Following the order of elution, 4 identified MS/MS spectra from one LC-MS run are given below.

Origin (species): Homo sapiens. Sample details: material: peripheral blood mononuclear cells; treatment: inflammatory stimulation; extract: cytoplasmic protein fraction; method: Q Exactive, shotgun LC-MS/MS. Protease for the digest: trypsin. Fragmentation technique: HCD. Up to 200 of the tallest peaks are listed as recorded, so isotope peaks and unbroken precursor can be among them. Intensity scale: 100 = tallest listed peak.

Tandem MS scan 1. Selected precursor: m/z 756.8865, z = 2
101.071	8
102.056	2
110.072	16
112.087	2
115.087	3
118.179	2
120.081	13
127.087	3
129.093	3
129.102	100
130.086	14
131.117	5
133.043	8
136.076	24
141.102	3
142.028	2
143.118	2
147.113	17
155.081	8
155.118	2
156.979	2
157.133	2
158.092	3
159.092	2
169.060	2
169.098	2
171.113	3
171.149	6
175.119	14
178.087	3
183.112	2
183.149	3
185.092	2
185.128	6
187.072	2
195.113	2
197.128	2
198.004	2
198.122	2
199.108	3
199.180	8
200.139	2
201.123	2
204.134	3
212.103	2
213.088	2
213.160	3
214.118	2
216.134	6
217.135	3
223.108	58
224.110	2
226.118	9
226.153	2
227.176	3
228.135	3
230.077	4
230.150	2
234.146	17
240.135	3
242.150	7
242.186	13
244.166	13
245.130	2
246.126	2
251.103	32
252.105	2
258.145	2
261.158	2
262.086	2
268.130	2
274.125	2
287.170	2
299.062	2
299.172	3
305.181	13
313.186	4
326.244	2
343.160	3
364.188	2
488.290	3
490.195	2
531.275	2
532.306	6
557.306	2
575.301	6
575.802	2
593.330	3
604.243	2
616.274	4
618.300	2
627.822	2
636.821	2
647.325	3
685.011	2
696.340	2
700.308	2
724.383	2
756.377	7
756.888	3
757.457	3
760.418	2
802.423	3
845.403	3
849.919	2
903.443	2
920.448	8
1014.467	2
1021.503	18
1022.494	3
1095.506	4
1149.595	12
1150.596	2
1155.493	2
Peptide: SYIKTC(cam)LDNLASK
Match confidence: 0.99
PTMs: carbamidomethylation on C6
Bond coverage: 11 of 12
Organism: Homo sapiens
Neutral mass: 1511.758 Da
Peak annotations: 147.113 -> y1+, 234.146 -> y2+, 305.181 -> y3+, 532.306 -> y5+, 647.325 -> y6+, 760.418 -> y7+, 920.448 -> y8+, 1021.503 -> y9+, 1149.595 -> y10+, 575.301 -> y10++, 251.103 -> b2+, 364.188 -> b3+, 593.330 -> b5+, 1095.506 -> b9+, 129.102 -> y1-H2O+, 130.086 -> y1-NH3+, 216.134 -> y2-H2O+, 287.170 -> y3-H2O+, 903.443 -> y8-NH3+, 223.108 -> a2+, 756.888 -> precursor++, 299.172 -> NLA internal, 343.160 -> LDN internal, 490.195 -> TC(cam)LD internal, 133.043 -> immonium C(cam), 136.076 -> immonium Y, 224.110 -> a2+ M+1, 252.105 -> b2+ M+1, 575.802 -> y10++ M+1, 1150.596 -> y10+ M+1

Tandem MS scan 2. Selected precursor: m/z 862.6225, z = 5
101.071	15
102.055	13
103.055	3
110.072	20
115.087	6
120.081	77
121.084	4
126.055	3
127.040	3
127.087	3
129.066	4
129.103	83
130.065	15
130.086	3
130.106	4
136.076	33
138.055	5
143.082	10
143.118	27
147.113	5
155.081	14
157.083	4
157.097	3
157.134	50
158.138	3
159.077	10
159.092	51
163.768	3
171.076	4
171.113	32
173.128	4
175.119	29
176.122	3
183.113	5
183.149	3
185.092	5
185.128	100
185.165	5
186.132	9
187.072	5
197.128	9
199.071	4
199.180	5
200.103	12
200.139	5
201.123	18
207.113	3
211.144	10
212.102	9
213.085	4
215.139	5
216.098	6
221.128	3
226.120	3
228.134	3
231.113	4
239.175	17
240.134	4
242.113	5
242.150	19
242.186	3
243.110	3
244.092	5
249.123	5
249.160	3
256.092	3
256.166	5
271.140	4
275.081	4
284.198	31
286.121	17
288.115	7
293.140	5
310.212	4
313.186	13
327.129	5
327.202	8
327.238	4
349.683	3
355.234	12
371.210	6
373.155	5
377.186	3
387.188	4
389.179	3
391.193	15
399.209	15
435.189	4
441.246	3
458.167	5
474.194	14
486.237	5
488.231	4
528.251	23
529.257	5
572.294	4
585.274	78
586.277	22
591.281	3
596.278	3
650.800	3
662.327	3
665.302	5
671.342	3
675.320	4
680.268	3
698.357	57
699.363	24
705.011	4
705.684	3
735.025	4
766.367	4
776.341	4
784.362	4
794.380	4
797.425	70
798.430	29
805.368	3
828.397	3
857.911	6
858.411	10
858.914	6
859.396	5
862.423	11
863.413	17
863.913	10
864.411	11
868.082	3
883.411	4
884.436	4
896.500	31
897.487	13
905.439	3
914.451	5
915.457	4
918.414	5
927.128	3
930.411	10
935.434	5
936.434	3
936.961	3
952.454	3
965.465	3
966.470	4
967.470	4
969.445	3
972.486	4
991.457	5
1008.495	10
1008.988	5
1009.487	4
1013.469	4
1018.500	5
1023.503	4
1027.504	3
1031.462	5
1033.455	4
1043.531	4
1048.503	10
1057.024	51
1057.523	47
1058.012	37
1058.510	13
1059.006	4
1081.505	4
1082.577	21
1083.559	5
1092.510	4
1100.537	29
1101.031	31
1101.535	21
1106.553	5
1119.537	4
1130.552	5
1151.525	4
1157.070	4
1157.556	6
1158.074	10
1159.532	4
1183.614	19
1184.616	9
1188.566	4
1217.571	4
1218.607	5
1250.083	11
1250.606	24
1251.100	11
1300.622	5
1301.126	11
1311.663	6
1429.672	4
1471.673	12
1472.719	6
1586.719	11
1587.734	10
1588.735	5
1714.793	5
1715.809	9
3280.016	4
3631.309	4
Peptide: IAVAAQNC(cam)YKVTN(deam)GAFTGEISPGMIKDC(cam)GATWVVLGHSER
Match confidence: 0.90
Other contenders: IAVAAQN(deam)C(cam)YKVTNGAFTGEISPGMIKDC(cam)GATWVVLGHSER (0.05)
The site of the modification is ambiguous.
PTMs: carbamidomethylation on C8, deamidation on N13 and carbamidomethylation on C28
Bond coverage: 26 of 39
Organism: Homo sapiens
Neutral mass: 4308.076 Da
Peak annotations, taking the likeliest candidate: 175.119 -> y1+, 391.193 -> y3+, 528.251 -> y4+, 585.274 -> y5+, 293.140 -> y5++, 698.357 -> y6+, 349.683 -> y6++, 797.425 -> y7+, 399.209 -> y7++, 896.500 -> y8+, 1082.577 -> y9+, 1183.614 -> y10+, 1311.663 -> y12+, 1586.719 -> y14+, 857.911 -> y15++, 914.451 -> y16++, 1008.495 -> y18++, 1057.024 -> y19++, 705.011 -> y19+++, 1100.537 -> y20++, 1157.070 -> y21++, 1250.083 -> y23++, 1300.622 -> y24++, 185.128 -> b2+, 284.198 -> b3+, 355.234 -> b4+, 828.397 -> b8+, 991.457 -> b9+, 1119.537 -> b10+, 1218.607 -> b11+, 905.439 -> y16-H2O++, 1048.503 -> y19-NH3++, 1429.672 -> y27-NH3++, 157.134 -> a2+, 327.238 -> a4+, 115.087 -> AA-CO internal, 127.087 -> PG-CO internal, 129.066 -> GA internal, 143.082 -> AA internal, 143.118 -> AV-CO internal, 155.081 -> PG internal, 157.097 -> SP-CO internal, 159.077 -> TG internal, 171.113 -> AV internal, 173.128 -> VT-CO internal, 183.113 -> VT-H2O internal, 185.092 -> SP internal, 187.072 -> GE internal, 200.103 -> AQ internal, 201.123 -> VT internal, 221.128 -> FT-CO internal, 231.113 -> FT-H2O internal, 242.113 -> SPG internal, 242.150 -> AVA internal, 242.186 -> IK internal, 243.110 -> QN internal, 244.092 -> N(deam)GA internal, 249.123 -> FT internal, 271.140 -> AAQ internal, 275.081 -> NC(cam) internal, 286.121 -> PGM internal, 313.186 -> AVAA internal, 373.155 -> SPGM internal, 387.188 -> GEIS internal, 435.189 -> FTGE internal, 101.071 -> immonium Q, 102.055 -> immonium E, 110.072 -> immonium H, 120.081 -> immonium F, 136.076 -> immonium Y, 159.092 -> immonium W, 121.084 -> immonium F M+1, 158.138 -> a2+ M+1, 176.122 -> y1+ M+1, 186.132 -> b2+ M+1, 529.257 -> y4+ M+1, 586.277 -> y5+ M+1, 699.363 -> y6+ M+1, 798.430 -> y7+ M+1, 858.411 -> y15++ M+1, 858.914 -> y15++ M+2, 1008.988 -> y18++ M+1, 1009.487 -> y18++ M+2, 1057.523 -> y19++ M+1, 1101.031 -> y20++ M+1, 1101.535 -> y20++ M+2, 1184.616 -> y10+ M+1, 1301.126 -> y24++ M+1, 1587.734 -> y14+ M+1, 1588.735 -> y14+ M+2

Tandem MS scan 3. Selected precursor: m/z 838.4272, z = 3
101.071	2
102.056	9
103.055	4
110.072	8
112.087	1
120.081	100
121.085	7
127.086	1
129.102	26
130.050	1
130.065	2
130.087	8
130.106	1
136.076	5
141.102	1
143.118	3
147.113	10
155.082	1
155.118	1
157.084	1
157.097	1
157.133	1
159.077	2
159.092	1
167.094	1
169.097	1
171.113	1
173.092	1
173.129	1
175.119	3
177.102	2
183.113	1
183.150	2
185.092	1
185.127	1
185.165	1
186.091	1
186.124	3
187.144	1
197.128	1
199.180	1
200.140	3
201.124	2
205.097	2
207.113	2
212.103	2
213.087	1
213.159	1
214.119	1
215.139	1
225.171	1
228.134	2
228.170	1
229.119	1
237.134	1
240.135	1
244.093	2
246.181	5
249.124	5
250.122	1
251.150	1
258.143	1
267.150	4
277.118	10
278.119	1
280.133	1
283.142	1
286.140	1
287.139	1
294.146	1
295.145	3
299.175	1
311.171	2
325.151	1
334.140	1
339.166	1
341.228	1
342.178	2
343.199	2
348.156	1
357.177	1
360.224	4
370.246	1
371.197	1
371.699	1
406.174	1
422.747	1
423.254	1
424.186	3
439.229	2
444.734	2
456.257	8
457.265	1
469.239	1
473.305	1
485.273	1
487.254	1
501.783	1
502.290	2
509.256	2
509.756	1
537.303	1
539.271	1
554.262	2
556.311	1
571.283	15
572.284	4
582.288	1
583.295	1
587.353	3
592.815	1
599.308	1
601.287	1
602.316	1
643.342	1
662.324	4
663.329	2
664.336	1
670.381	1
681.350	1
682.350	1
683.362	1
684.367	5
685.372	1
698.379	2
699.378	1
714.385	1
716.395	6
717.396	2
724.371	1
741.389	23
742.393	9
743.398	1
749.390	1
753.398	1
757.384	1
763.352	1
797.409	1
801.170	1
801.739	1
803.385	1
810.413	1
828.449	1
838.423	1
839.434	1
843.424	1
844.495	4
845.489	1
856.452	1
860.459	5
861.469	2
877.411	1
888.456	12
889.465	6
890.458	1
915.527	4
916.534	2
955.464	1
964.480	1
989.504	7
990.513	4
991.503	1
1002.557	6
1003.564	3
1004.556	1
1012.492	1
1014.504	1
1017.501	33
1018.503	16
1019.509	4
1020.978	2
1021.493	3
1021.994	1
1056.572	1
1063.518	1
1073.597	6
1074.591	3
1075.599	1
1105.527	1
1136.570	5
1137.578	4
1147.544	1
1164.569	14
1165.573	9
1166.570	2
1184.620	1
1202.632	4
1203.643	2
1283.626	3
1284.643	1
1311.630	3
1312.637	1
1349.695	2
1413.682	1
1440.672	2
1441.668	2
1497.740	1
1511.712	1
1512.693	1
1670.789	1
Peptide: RLADDLGFEFFEASAKENINVK
Match confidence: 0.99
PTMs: none
Bond coverage: 19 of 21
Organism: Homo sapiens
Neutral mass: 2512.260 Da
Peak annotations: 147.113 -> y1+, 246.181 -> y2+, 360.224 -> y3+, 473.305 -> y4+, 587.353 -> y5+, 716.395 -> y6+, 844.495 -> y7+, 422.747 -> y7++, 915.527 -> y8+, 1002.557 -> y9+, 501.783 -> y9++, 1073.597 -> y10+, 537.303 -> y10++, 1202.632 -> y11+, 1349.695 -> y12+, 341.228 -> b3+, 456.257 -> b4+, 571.283 -> b5+, 286.140 -> b5++, 684.367 -> b6+, 741.389 -> b7+, 371.197 -> b7++, 888.456 -> b8+, 444.734 -> b8++, 1017.501 -> b9+, 509.256 -> b9++, 1164.569 -> b10+, 1311.630 -> b11+, 1440.672 -> b12+, 1511.712 -> b13+, 1020.978 -> b18++, 129.102 -> y1-H2O+, 130.087 -> y1-NH3+, 228.170 -> y2-H2O+, 343.199 -> y3-NH3+, 698.379 -> y6-H2O+, 1056.572 -> y10-NH3+, 1184.620 -> y11-H2O+, 592.815 -> y11-H2O++, 127.086 -> b2-NH3++, 439.229 -> b4-NH3+, 554.262 -> b5-NH3+, 724.371 -> b7-NH3+, 1147.544 -> b10-NH3+, 860.459 -> a8+, 989.504 -> a9+, 1136.570 -> a10+, 838.423 -> precursor+++, 143.118 -> LG-CO internal, 157.133 -> LA-CO internal, 159.077 -> AS internal, 171.113 -> LG internal, 177.102 -> GF-CO internal, 185.127 -> LA internal, 186.124 -> NV-CO internal, 200.140 -> AK internal, 201.124 -> DL-CO internal, 205.097 -> GF internal, 214.119 -> NV internal, 228.134 -> NI internal, 229.119 -> DL internal, 240.135 -> KE-H2O internal, 244.093 -> EN internal, 249.124 -> FE-CO internal, 258.143 -> KE internal, 267.150 -> FF-CO internal, 277.118 -> FE internal, 295.145 -> FF internal, 334.140 -> GFE internal, 339.166 -> ENI-H2O internal, 342.178 -> NIN internal, 348.156 -> FEA internal, 357.177 -> ENI internal, 406.174 -> FEF-H2O internal, 424.186 -> FEF internal, 485.273 -> KENI internal, 102.056 -> immonium E, 112.087 -> immonium R-NH3, 120.081 -> immonium F, 121.085 -> immonium F M+1, 278.119 -> FE internal M+1, 371.699 -> b7++ M+1, 509.756 -> b9++ M+1, 572.284 -> b5+ M+1, 685.372 -> b6+ M+1, 699.378 -> y6-H2O+ M+1, 717.396 -> y6+ M+1, 742.393 -> b7+ M+1, 743.398 -> b7+ M+2, 861.469 -> a8+ M+1, 889.465 -> b8+ M+1, 916.534 -> y8+ M+1, 990.513 -> a9+ M+1, 1003.564 -> y9+ M+1, 1018.503 -> b9+ M+1, 1019.509 -> b9+ M+2, 1074.591 -> y10+ M+1, 1075.599 -> y10+ M+2, 1137.578 -> a10+ M+1, 1165.573 -> b10+ M+1, 1166.570 -> b10+ M+2, 1203.643 -> y11+ M+1, 1312.637 -> b11+ M+1, 1441.668 -> b12+ M+1

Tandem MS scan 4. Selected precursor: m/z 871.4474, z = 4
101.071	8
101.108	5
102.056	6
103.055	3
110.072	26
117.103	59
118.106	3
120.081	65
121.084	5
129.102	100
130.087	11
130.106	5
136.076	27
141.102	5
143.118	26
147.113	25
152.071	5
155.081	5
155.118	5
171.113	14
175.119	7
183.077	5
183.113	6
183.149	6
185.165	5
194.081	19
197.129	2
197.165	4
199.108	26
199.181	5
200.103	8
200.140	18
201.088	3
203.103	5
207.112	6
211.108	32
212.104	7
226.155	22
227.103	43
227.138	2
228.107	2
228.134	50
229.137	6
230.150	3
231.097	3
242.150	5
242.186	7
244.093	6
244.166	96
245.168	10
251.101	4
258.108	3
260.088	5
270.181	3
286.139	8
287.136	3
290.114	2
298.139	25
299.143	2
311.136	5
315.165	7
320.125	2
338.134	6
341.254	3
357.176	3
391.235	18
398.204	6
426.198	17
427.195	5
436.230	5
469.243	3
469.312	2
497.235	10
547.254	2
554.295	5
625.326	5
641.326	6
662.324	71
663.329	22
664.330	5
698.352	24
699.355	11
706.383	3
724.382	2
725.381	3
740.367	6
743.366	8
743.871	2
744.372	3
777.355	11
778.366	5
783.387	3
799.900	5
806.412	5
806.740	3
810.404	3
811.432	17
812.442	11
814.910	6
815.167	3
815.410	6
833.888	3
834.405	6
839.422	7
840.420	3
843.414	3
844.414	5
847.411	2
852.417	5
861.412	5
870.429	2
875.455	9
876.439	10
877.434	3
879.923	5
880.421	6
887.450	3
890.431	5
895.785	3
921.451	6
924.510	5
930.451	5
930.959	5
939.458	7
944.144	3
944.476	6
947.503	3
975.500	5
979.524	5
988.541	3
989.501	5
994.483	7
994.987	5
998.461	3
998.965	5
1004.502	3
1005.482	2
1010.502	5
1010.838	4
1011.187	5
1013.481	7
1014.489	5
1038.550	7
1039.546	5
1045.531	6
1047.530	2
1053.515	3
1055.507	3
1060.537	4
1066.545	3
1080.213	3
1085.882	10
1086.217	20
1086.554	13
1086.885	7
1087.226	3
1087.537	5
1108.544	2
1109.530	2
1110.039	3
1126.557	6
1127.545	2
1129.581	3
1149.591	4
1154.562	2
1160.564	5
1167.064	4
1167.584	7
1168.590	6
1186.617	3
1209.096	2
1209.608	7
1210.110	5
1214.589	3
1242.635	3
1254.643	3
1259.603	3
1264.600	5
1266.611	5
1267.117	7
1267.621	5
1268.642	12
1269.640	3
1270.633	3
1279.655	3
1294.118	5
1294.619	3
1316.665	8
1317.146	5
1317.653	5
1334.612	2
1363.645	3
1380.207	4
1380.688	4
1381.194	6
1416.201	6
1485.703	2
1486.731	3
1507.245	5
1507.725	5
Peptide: VQPEAQAKVDVFREDLC(cam)TKTENLLGSYFPK
Match confidence: 0.99
PTMs: carbamidomethylation on C17
Bond coverage: 18 of 29
Organism: Homo sapiens
Neutral mass: 3481.760 Da
Peak annotations: 147.113 -> y1+, 244.166 -> y2+, 391.235 -> y3+, 554.295 -> y4+, 641.326 -> y5+, 698.352 -> y6+, 811.432 -> y7+, 924.510 -> y8+, 1038.550 -> y9+, 1167.584 -> y10+, 1268.642 -> y11+, 1209.096 -> y20++, 806.412 -> y20+++, 1266.611 -> y21++, 1380.207 -> y23++, 944.144 -> y24+++, 1010.502 -> y26+++, 1053.515 -> y27+++, 1085.882 -> y28+++, 228.134 -> b2+, 1066.545 -> b10+, 129.102 -> y1-H2O+, 130.087 -> y1-NH3+, 226.155 -> y2-H2O+, 227.138 -> y2-NH3+, 1149.591 -> y10-H2O+, 998.965 -> y17-H2O++, 211.108 -> b2-NH3+, 1214.589 -> b21-NH3++, 200.140 -> a2+, 298.139 -> PEA internal, 357.176 -> ENL internal, 426.198 -> QPEA internal, 497.235 -> PEAQA internal, 625.326 -> PEAQAK internal, 101.071 -> immonium Q, 101.108 -> immonium K, 102.056 -> immonium E, 120.081 -> immonium F, 136.076 -> immonium Y, 121.084 -> immonium F M+1, 130.106 -> y1-H2O+ M+1, 229.137 -> b2+ M+1, 245.168 -> y2+ M+1, 299.143 -> PEA internal M+1, 699.355 -> y6+ M+1, 806.740 -> y20+++ M+1, 812.442 -> y7+ M+1, 944.476 -> y24+++ M+1, 1010.838 -> y26+++ M+1, 1039.546 -> y9+ M+1, 1086.217 -> y28+++ M+1, 1086.554 -> y28+++ M+2, 1086.885 -> y28+++ M+3, 1168.590 -> y10+ M+1, 1267.117 -> y21++ M+1, 1267.621 -> y21++ M+2, 1269.640 -> y11+ M+1, 1270.633 -> y11+ M+2